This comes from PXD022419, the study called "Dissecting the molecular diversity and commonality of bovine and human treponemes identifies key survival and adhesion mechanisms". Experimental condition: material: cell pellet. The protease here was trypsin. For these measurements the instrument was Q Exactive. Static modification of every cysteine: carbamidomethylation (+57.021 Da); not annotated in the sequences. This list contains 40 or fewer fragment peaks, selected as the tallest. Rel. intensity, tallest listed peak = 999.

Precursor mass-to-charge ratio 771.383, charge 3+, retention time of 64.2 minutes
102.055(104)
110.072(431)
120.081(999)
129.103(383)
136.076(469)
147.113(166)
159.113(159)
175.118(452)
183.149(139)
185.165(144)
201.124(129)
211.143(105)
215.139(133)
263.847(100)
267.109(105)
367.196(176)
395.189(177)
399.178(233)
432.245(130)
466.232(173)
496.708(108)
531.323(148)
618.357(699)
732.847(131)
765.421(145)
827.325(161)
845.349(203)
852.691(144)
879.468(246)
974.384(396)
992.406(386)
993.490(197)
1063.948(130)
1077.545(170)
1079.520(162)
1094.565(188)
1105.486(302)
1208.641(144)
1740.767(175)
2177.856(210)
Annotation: 175.118 = y1 +R, 531.323 = y5, 618.357 = y6 +S, 765.421 = y7 +F, 879.468 = y8 +N, 1094.565 = y10 +TN, 399.178 = b3 +NFH, 845.349 = b7, 992.406 = b8 +F, 496.708 = b8(2+), 1105.486 = b9 +I, 1077.545 = y10-NH3, 827.325 = b7-H2O, 974.384 = b8-H2O, 215.139 = int LT, 267.109 = int HE, 102.055 = imm(E), 110.072 = imm(H), 120.081 = imm(F)
Sequence: NFHEETSFILTNNFSGSVLR (confidence 99%)
PTMs: none | Formula: C103H154N28O33 | Calculated monoisotopic mass: 2311.1233 Da | Share of listed intensity explained: 60% | Bonds covered: 10 of 19 | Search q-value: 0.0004 | Protein match: IPT/TIG domain-containing protein (HMPREF9195_01862, A0AA87TFZ8) | Location: 159-178 | Measured neutral mass: 2311.127 Da | Order taken from the database: N1-H3, E4-S7, T11-N12, G16-L19